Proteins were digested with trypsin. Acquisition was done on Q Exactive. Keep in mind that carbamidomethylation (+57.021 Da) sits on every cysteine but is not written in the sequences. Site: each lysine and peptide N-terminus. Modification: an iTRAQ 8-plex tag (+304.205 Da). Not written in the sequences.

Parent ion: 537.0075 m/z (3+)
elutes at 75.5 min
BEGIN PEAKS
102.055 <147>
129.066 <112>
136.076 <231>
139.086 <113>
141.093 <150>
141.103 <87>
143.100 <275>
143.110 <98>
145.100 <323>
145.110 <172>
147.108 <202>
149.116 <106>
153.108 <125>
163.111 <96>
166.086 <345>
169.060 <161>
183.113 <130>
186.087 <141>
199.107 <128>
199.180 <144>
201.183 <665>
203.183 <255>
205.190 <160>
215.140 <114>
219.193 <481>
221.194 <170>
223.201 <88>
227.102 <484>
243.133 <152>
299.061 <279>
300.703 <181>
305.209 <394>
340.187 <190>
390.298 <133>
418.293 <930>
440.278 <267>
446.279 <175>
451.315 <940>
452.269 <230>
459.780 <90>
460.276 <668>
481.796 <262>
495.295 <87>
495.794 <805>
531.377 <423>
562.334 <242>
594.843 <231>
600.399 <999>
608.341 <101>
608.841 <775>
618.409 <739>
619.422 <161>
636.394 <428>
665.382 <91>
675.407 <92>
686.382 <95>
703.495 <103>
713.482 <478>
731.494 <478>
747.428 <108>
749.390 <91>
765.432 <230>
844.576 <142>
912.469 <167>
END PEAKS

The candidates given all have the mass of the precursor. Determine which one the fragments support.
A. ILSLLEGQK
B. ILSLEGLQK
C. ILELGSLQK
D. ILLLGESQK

It's A: ILSLLEGQK. Tally of matched b and y ions: 8 for A, 5 for B, 3 for C and 3 for D.

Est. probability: 0.99
Peak annotations:
102.055  immonium E
305.209  tag ion
390.298  a1
418.293  b1
451.315  y1
531.377  b2
600.399  b3-18
618.409  b3
636.394  y3
703.495  a4
713.482  b4-18
731.494  b4
747.428  y4-18
765.432  y4
844.576  b5